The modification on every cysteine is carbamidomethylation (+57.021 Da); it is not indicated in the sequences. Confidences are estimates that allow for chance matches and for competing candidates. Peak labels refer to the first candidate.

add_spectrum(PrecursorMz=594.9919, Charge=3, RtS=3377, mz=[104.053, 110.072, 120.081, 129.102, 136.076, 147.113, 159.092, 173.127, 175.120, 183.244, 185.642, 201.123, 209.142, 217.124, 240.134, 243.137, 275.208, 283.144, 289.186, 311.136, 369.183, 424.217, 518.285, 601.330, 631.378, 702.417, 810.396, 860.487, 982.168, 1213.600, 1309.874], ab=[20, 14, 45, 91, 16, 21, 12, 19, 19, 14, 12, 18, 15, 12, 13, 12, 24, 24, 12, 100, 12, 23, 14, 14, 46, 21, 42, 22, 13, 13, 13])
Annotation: {"129.102": "y1-H2O+", "147.113": "y1+", "173.127": "internal-LS-CO", "201.123": "internal-LS", "275.208": "y2+", "283.144": "a3+", "311.136": "b3+", "424.217": "b4+", "518.285": "y4+", "631.378": "y5+", "702.417": "y6+", "810.396": "b7+", "860.487": "y8+"}
Rank 1: (pyro)-QAQLEKELSAALQDKK
ID confidence: almost certain, 99%
Calculated monoisotopic mass: 1781.9523 Da
Precursor mass error: +0.9 ppm
Explained intensity: 62%
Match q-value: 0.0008
Taxon: Homo sapiens
Residues the ladder does not order: Q1-Q3, E5-E7, S9-A10, Q13-D14

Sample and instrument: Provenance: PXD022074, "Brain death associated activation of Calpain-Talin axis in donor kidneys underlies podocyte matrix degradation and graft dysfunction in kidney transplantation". The sample was obtained from Homo sapiens. Recorded for this sample: run type: fraction series; material: kidney cortex biopsy, pooled; fraction: gel slice 04. The proteins were cleaved with trypsin. The mass spectrometer was Q Exactive HF.